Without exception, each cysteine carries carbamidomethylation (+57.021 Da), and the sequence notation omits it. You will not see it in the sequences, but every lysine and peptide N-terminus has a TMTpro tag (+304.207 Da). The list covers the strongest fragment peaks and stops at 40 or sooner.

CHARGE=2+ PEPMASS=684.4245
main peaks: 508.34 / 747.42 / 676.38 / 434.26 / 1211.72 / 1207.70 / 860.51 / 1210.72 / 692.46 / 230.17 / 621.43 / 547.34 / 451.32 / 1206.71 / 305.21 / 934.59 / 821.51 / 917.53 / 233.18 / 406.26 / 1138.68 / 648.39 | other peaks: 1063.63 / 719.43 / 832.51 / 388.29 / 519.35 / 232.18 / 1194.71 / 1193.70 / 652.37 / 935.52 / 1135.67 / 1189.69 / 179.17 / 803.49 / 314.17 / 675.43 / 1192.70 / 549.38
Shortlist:
* ELEALGK (confident)
Modified residues: only the fixed ones
Chemical formula: C49[13C]14H108N10[15N]4O18
Monoisotopic mass: 1366.8317 Da
Precursor mass error: +2.0 ppm
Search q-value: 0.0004
Neutral mass: 1366.834 Da
Fragment ions: 508.34 y2 | 747.42 b4 | 676.38 b3 | 434.26 b1 | 860.51 b5 | 692.46 y4 | 621.43 y3 | 547.34 b2 | 451.32 y1 | 305.21 tag ion | 934.59 y6 | 821.51 y5 | 917.53 b6 | 406.26 a1 | 648.39 a3 | 719.43 a4 | 832.51 a5 | 519.35 a2 | 803.49 y5-H2O | 314.17 internal LEA

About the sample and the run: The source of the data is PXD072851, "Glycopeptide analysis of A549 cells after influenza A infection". Proteolytic enzyme: trypsin. For these spectra the fragmentation method was HCD.